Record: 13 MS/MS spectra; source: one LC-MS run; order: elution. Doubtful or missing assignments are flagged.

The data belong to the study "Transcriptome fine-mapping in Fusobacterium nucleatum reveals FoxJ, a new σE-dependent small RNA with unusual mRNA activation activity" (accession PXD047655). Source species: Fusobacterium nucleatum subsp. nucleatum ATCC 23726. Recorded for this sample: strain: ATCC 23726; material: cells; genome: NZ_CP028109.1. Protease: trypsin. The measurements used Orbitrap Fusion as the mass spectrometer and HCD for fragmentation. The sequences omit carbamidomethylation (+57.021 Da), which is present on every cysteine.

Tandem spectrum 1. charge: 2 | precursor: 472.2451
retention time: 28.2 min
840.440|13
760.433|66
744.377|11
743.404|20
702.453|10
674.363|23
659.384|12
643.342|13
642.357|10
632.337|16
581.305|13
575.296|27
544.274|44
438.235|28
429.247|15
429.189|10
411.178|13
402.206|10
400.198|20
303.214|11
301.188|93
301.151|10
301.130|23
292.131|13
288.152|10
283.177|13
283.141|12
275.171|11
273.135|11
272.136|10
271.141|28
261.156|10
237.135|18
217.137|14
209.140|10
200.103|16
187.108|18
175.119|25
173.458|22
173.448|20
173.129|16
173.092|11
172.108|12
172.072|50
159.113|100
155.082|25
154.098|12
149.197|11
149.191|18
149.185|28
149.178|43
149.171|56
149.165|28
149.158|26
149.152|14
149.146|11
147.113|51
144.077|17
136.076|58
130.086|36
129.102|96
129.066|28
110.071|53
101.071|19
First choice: GAATVN(+0.98)GAPGK
How sure: 99%
Fragment annotation:
147.113	y(1) +K
301.188	y(3) +PG
429.247	y(5) +GA
544.274	y(6) +N(+0.98)
643.342	y(7) +V
129.066	b(2) +GA
200.103	b(3) +A
301.151	b(4) +T
129.102	y(1)-H2O
130.086	y(1)-NH3
187.108	y(2)-NH3
283.177	y(3)-H2O
283.141	b(4)-H2O
101.071	a(2)
172.108	a(3)

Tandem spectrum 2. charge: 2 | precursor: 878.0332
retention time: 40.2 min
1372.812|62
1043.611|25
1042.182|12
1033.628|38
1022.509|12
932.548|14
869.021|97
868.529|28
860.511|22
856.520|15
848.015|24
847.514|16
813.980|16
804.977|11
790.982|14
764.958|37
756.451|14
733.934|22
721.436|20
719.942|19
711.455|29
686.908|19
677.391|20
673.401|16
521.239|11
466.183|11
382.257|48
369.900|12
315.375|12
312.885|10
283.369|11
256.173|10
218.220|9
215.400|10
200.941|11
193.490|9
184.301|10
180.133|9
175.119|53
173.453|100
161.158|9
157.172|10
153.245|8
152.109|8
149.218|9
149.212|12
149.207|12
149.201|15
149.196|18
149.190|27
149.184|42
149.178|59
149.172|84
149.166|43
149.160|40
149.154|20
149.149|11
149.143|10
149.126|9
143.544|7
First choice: KPRPIEGHKPAAAILR picked at isotope +1
How sure: 90%
Fragment annotation:
175.119	y(1) +R
711.455	y(7)
1033.628	y(10) +GHK
1372.812	y(13) +PIE
686.908	y(13)^2+
764.958	y(14)^2+ +R
382.257	b(3) +KPR
721.436	b(6) +PIE
1043.611	b(9) +GHK
677.391	b(13)^2+
733.934	b(14)^2+ +I
756.451	y(14)-NH3^2+
804.977	y(15)-NH3^2+
868.529	prec-H2O^2+
869.021	prec-NH3^2+

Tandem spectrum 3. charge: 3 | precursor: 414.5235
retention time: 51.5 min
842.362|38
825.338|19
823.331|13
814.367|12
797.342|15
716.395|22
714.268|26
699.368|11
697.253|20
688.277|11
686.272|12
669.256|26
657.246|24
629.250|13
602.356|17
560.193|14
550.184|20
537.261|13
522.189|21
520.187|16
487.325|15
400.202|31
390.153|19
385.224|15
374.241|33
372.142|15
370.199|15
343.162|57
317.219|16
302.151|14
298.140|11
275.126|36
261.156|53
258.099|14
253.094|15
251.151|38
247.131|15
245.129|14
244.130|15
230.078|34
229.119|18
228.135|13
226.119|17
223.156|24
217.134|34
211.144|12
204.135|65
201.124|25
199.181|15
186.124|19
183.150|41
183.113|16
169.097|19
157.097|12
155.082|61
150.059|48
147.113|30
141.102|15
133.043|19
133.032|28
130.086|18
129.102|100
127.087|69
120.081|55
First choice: KGPFCDHHLM
How sure: 70%
Fragment annotation:
150.059	y(1) +M
400.202	y(3) +HL
537.261	y(4) +H
186.124	b(2) +KG
842.362	b(7)
169.097	b(2)-NH3
688.277	b(6)-NH3
825.338	b(7)-NH3
814.367	a(7)
120.081	imm(F)
133.043	imm(C(cam))

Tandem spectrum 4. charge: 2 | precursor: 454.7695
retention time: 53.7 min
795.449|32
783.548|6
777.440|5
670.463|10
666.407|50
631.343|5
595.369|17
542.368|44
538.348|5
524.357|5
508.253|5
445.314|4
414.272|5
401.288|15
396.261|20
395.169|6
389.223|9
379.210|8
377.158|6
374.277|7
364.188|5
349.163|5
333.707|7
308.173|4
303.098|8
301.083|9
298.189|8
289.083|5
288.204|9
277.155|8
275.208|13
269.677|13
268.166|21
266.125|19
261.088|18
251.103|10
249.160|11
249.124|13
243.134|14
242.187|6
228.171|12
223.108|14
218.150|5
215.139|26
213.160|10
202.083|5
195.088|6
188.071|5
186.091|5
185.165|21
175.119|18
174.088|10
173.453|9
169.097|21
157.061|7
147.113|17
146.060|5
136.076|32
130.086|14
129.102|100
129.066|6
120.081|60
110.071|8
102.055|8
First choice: IEAGHILR
How sure: 99%
Fragment annotation:
175.119	y(1) +R
288.204	y(2) +L
401.288	y(3) +I
538.348	y(4) +H
269.677	y(4)^2+
595.369	y(5) +G
298.189	y(5)^2+
666.407	y(6) +A
333.707	y(6)^2+
795.449	y(7) +E
243.134	b(2) +IE
508.253	b(5) +AGH
777.440	y(7)-H2O
389.223	y(7)-H2O^2+
215.139	a(2)
266.125	int. AGH
308.173	int. GHI
379.210	int. AGHI
395.169	int. EAGH
102.055	imm(E)
110.071	imm(H)

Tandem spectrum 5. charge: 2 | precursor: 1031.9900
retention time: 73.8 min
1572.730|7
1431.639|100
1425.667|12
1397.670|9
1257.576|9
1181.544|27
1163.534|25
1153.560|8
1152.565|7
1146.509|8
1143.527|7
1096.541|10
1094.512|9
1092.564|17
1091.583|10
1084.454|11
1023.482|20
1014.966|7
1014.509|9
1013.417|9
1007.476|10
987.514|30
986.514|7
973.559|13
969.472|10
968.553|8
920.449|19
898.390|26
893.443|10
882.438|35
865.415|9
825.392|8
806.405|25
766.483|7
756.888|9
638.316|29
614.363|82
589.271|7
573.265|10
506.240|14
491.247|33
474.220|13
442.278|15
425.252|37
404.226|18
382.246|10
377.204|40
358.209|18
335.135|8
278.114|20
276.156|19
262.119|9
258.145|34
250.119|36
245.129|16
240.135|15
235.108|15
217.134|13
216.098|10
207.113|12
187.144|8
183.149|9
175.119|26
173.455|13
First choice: NYGTDK(+14.02)LNSSSPFFNTEK
How sure: 85%
Fragment annotation:
276.156	y(2) +EK
377.204	y(3) +T
491.247	y(4) +N
638.316	y(5) +F
882.438	y(7) +PF
969.472	y(8) +S
1143.527	y(10) +SS
1257.576	y(11) +N
756.888	y(13)^2+ +K(+14.02)L
893.443	y(16)^2+ +GTD
278.114	b(2) +NY
335.135	b(3) +G
806.405	b(7)
920.449	b(8) +N
1007.476	b(9) +S
1094.512	b(10) +S
1181.544	b(11) +S
1425.667	b(13) +PF
1572.730	b(14) +F
258.145	y(2)-H2O
474.220	y(4)-NH3
865.415	y(7)-NH3
1163.534	b(11)-H2O
250.119	a(2)
1397.670	a(13)
1023.482	prec-NH3^2+
216.098	int. NT
217.134	int. PF-CO
245.129	int. PF
262.119	int. FN
506.240	int. PFFN

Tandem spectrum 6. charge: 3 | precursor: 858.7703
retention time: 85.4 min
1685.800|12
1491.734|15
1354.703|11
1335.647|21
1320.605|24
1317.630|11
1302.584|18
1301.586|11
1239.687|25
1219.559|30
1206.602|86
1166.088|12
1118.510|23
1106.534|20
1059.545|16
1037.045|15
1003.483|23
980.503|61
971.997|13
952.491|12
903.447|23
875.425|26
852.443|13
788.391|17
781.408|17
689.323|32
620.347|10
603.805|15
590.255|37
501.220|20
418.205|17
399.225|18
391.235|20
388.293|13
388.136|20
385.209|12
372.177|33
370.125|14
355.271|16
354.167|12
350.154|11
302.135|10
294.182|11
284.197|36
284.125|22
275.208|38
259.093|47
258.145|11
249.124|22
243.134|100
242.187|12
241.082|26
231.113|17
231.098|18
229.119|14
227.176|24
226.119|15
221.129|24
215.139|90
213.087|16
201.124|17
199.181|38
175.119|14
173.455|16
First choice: IEEELGSVAQYN(+0.98)GRDVFYNIKK picked at isotope +1
How sure: 80%
Fragment annotation:
275.208	y(2) +KK
388.293	y(3) +I
1239.687	y(10)
620.347	y(10)^2+
1354.703	y(11) +N(+0.98)
980.503	y(17)^2+
1037.045	y(18)^2+ +L
1166.088	y(20)^2+ +EE
243.134	b(2) +IE
372.177	b(3) +E
501.220	b(4) +E
971.997	y(17)-NH3^2+
354.167	b(3)-H2O
215.139	a(2)
258.145	int. LGS
370.125	int. EEE-H2O
388.136	int. EEE

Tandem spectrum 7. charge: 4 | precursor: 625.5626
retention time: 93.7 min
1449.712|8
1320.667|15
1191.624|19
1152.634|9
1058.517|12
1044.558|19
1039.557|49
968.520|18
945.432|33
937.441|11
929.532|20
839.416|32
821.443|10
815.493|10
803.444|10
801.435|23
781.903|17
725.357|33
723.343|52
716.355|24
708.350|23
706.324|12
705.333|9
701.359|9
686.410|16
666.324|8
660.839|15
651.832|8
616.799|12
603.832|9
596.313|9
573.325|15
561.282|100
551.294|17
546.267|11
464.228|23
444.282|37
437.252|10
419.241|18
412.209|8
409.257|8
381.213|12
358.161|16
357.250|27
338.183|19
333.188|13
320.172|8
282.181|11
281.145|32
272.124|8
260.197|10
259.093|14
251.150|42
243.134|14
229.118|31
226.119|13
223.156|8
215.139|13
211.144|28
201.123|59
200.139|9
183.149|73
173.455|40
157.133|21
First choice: LHSVNN(+0.98)GVDLEEFDKDIESPIK
How sure: 95%
Fragment annotation:
260.197	y(2) +IK
357.250	y(3) +P
444.282	y(4) +S
573.325	y(5) +E
686.410	y(6) +I
801.435	y(7) +D
929.532	y(8) +K
1044.558	y(9) +D
1191.624	y(10) +F
596.313	y(10)^2+
1320.667	y(11) +E
660.839	y(11)^2+
1449.712	y(12) +E
725.357	y(12)^2+
781.903	y(13)^2+ +L
839.416	y(14)^2+ +D
251.150	b(2) +LH
338.183	b(3) +S
437.252	b(4) +V
551.294	b(5) +N
666.324	b(6) +N(+0.98)
723.343	b(7) +G
937.441	b(9) +VD
651.832	y(11)-H2O^2+
716.355	y(12)-H2O^2+
320.172	b(3)-H2O
419.241	b(4)-H2O
705.333	b(7)-H2O
223.156	a(2)
409.257	a(4)
183.149	int. PI-CO
201.123	int. DL-CO
211.144	int. PI
215.139	int. LE-CO
229.118	int. DL
243.134	int. LE
259.093	int. EE
272.124	int. N(+0.98)GV
358.161	int. DLE

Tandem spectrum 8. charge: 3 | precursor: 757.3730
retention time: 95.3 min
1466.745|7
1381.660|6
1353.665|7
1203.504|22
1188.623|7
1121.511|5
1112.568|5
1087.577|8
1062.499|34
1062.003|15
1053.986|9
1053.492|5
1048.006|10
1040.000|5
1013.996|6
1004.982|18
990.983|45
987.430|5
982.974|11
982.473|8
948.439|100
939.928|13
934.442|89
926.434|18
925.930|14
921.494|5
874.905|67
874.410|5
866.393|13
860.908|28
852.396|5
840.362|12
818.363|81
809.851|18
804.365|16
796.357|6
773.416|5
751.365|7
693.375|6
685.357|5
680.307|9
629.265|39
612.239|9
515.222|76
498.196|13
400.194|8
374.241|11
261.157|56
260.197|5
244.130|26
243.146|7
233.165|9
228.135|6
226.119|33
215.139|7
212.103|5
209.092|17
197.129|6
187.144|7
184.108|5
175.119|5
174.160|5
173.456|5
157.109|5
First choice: RNEDNPNFTDRFELFINK picked at isotope +1
How sure: 99%
Fragment annotation:
261.157	y(2) +NK
374.241	y(3) +I
400.194	b(3) +RNE
515.222	b(4) +D
629.265	b(5) +N
840.362	b(7) +PN
987.430	b(8) +F
1203.504	b(10) +TD
680.307	b(11)^2+ +R
818.363	b(13)^2+ +FE
874.905	b(14)^2+ +L
948.439	b(15)^2+ +F
1004.982	b(16)^2+ +I
1062.003	b(17)^2+ +N
243.146	y(2)-H2O
244.130	y(2)-NH3
990.983	y(16)-H2O^2+
1048.006	y(17)-H2O^2+
498.196	b(4)-NH3
612.239	b(5)-NH3
809.851	b(13)-NH3^2+
866.393	b(14)-NH3^2+
939.928	b(15)-NH3^2+
1053.492	b(17)-NH3^2+
751.365	prec-NH3^3+
184.108	int. NP-CO
212.103	int. NP
228.135	int. IN
1053.986	b(17)-NH3^2+ iso1
1062.499	b(17)^2+ iso1

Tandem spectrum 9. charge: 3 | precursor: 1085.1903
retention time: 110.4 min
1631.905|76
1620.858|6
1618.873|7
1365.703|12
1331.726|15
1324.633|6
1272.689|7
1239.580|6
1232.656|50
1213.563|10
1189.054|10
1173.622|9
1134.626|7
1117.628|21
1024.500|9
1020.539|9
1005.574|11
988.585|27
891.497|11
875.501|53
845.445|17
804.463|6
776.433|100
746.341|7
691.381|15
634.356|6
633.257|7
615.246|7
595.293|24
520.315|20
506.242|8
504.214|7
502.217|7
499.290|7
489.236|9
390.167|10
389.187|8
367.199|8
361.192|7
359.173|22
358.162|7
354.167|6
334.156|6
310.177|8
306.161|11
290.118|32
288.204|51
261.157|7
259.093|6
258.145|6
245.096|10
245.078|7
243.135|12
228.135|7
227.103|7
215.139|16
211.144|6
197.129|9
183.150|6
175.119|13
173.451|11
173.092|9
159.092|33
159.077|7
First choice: TAWFVGITPEYVTACYIGRDDNKPMYGK picked at isotope +1
How sure: 90%
Fragment annotation:
367.199	y(3) +YGK
595.293	y(5) +PM
1189.054	y(20)^2+
1239.580	y(21)^2+ +T
1324.633	y(23)^2+ +GI
173.092	b(2) +TA
359.173	b(3) +W
506.242	b(4) +F
159.092	imm(W)

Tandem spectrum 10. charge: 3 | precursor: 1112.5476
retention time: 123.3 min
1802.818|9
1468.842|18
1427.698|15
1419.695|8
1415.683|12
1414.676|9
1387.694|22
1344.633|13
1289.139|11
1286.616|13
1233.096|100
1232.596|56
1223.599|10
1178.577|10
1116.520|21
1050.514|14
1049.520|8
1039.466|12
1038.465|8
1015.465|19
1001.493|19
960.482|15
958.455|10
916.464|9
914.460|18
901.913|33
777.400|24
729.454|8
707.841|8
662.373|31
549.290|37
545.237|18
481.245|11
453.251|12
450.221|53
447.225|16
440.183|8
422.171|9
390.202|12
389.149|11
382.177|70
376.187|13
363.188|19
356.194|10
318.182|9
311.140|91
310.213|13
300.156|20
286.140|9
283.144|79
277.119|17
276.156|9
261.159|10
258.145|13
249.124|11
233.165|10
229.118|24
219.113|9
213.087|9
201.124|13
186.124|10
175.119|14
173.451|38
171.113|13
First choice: YFAVEFLPGQFDQRADSALQCIDIVSSEK picked at isotope +2
How sure: 99%
Fragment annotation:
276.156	y(2) +EK
363.188	y(3) +S
450.221	y(4) +S
549.290	y(5) +V
662.373	y(6) +I
777.400	y(7) +D
1050.514	y(9) +CI
1178.577	y(10) +Q
960.482	y(17)^2+
1232.596	y(22)^2+
1289.139	y(23)^2+ +L
311.140	b(2) +YF
382.177	b(3) +A
481.245	b(4) +V
1414.676	b(12)
258.145	y(2)-H2O
1223.599	y(22)-H2O^2+
283.144	a(2)
453.251	a(4)
171.113	int. AV
201.124	int. VE-CO
219.113	int. FA
229.118	int. VE
233.165	int. FL-CO
249.124	int. EF-CO
261.159	int. FL
277.119	int. EF
300.156	int. AVE
318.182	int. FAV
376.187	int. VEF
389.149	int. CID
390.202	int. EFL
447.225	int. FAVE
545.237	int. PGQFD
1233.096	y(22)^2+ iso1
1415.683	b(12) iso1

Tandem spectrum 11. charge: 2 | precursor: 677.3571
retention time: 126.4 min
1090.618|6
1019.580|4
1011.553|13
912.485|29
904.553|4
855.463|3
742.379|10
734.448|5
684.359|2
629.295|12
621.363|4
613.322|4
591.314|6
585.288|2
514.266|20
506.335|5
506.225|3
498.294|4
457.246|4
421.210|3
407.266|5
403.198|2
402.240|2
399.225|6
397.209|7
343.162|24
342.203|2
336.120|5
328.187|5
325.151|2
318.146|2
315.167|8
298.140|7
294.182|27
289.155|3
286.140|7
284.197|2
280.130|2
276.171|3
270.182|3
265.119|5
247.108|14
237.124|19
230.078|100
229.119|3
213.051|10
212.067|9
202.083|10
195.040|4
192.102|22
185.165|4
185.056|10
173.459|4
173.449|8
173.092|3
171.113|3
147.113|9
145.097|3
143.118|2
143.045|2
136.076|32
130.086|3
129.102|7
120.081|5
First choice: NN(+0.98)LVGLLDGYFK
How sure: 55%
Alternatives: N(+0.98)NLVGLLDGYFK (confidence 40%)
Fragment annotation (top candidate):
147.113	y(1) +K
294.182	y(2) +F
457.246	y(3) +Y
514.266	y(4) +G
629.295	y(5) +D
742.379	y(6) +L
855.463	y(7) +L
912.485	y(8) +G
1011.553	y(9) +V
230.078	b(2) +NN(+0.98)
343.162	b(3) +L
129.102	y(1)-H2O
130.086	y(1)-NH3
276.171	y(2)-H2O
212.067	b(2)-H2O
213.051	b(2)-NH3
325.151	b(3)-H2O
202.083	a(2)
315.167	a(3)
143.118	int. GL-CO
171.113	int. GL
229.119	int. N(+0.98)L
270.182	int. LVG
284.197	int. GLL
286.140	int. LDG
328.187	int. N(+0.98)LV
336.120	int. DGY
342.203	int. LLD
399.225	int. GLLD
120.081	imm(F)
136.076	imm(Y)

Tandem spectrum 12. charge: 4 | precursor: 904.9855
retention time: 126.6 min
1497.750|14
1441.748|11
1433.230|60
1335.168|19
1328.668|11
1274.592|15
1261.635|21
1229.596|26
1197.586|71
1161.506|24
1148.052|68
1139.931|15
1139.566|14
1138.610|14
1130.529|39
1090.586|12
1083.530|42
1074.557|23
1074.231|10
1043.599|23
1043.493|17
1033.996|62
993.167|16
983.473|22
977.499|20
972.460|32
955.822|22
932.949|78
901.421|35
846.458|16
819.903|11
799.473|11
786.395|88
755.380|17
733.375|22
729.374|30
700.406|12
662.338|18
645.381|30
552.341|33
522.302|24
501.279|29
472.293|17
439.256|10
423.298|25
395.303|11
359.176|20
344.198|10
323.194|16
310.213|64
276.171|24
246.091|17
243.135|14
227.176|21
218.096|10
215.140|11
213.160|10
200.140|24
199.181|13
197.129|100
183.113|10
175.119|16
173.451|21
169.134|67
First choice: AKPVILEPVFKVEVTTPEEYMGDIIGDLNSRR picked at isotope +1
How sure: 99%
Fragment annotation:
175.119	y(1) +R
645.381	y(5)
323.194	y(5)^2+
1043.599	y(9)
522.302	y(9)^2+
755.380	y(13)^2+
819.903	y(14)^2+ +E
932.949	y(16)^2+ +PE
983.473	y(17)^2+ +T
1033.996	y(18)^2+ +T
1083.530	y(19)^2+ +V
1148.052	y(20)^2+ +E
1197.586	y(21)^2+ +V
1261.635	y(22)^2+ +K
1335.168	y(23)^2+ +F
1433.230	y(25)^2+ +PV
955.822	y(25)^3+
1497.750	y(26)^2+ +E
1074.231	y(28)^3+ +IL
200.140	b(2) +AK
1328.668	y(12)-H2O
183.113	b(2)-NH3
310.213	int. PVI
344.198	int. PVF
423.298	int. PVIL
439.256	int. LEPV
472.293	int. PVFK
552.341	int. PVILE
700.406	int. PVFKVE
1074.557	y(28)^3+ iso1

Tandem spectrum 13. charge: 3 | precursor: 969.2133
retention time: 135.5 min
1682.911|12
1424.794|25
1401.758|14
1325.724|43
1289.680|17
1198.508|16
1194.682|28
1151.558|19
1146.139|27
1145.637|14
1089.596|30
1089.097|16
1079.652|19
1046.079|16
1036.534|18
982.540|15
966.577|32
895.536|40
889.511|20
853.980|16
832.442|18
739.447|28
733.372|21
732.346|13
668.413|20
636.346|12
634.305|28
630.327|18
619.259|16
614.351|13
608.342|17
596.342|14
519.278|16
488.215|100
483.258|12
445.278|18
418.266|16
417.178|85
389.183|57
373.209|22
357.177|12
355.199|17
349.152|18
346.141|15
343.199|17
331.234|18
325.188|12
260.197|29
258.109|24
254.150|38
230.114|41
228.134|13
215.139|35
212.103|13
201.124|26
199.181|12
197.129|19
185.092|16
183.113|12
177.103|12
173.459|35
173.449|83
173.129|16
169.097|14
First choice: GTITQIISAVVDIAFKDELPAIYNALK picked at isotope +2
How sure: 90%
Fragment annotation:
260.197	y(2) +LK
331.234	y(3) +A
445.278	y(4) +N
608.342	y(5) +Y
889.511	y(8) +PAI
1089.097	y(20)^2+
1145.637	y(21)^2+ +I
373.209	b(4)
614.351	b(6) +QI
254.150	b(3)-H2O
355.199	b(4)-H2O
483.258	b(5)-H2O
596.342	b(6)-H2O
1089.596	y(20)^2+ iso1
1146.139	y(21)^2+ iso1